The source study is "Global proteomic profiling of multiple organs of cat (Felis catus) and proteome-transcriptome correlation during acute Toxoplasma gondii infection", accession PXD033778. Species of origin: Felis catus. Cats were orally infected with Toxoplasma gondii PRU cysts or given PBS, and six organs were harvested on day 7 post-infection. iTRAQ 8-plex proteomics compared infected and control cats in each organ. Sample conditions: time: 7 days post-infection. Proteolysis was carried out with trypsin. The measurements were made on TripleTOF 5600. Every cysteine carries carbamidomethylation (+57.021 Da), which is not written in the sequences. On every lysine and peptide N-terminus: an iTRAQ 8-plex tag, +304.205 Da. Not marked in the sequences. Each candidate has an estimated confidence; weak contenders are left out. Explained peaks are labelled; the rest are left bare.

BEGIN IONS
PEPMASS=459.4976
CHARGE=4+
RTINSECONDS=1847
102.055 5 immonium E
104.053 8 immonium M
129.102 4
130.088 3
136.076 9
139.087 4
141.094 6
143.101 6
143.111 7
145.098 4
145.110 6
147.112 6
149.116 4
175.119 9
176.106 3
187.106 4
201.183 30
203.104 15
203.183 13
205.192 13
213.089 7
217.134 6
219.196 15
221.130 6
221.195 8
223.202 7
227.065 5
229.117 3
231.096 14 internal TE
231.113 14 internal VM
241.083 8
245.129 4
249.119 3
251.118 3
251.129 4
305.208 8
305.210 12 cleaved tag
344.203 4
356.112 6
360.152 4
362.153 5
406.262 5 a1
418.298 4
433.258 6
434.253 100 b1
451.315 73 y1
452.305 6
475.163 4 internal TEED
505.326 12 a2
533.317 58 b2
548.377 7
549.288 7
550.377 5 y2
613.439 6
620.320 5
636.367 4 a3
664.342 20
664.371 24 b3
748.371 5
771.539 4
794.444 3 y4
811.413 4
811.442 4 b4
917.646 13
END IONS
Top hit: EVMFTEEDVK
Estimated confidence: secure
Mods: only the fixed ones; Formula: C67[13C]14H131N17[15N]2O26S; Mass error: -1.7 ppm; Share of listed intensity explained: 50%; Cleavages seen: 7 of 9